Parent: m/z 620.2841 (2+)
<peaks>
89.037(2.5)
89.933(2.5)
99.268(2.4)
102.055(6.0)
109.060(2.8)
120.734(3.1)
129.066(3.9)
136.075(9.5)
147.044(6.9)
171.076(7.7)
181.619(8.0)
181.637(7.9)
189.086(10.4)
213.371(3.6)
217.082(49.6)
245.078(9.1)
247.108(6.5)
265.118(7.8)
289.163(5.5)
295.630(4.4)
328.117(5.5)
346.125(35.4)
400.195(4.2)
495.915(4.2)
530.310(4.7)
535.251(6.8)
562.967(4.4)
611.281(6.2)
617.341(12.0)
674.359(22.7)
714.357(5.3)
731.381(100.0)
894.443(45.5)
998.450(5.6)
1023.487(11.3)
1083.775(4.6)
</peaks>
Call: TDEYGGSLQNR - 99%
Modified residues: none | Elemental formula: C50H78N16O21 | Mass error: +0.7 ppm | Matched intensity: 78% | Bond coverage: 7 of 10 | Order taken from the database: T1-D2, L8-Q9, N10-R11
Peak assignments: imm. E = 102.055, imm. Y = 136.075, a2 = 189.086, b2 = 217.082, int DE = 245.078, y2 = 289.163, b3-H2O = 328.117, b3 = 346.125, y3-NH3 = 400.195, y4 = 530.310, prec-H2O^2 = 611.281, y5 = 617.341, y6 = 674.359, y7-NH3 = 714.357, y7 = 731.381, y8 = 894.443, y9 = 1023.487

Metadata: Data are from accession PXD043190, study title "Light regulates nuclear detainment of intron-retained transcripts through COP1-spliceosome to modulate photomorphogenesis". The sample was prepared from Arabidopsis thaliana. Recorded for this sample: genotype: DCS1 overexpression (YFP tag); treatment: immunoprecipitation bait DCS1 (YFP tag). Digestion enzyme: trypsin. Acquisition details: instrument Orbitrap Fusion, fragmentation HCD.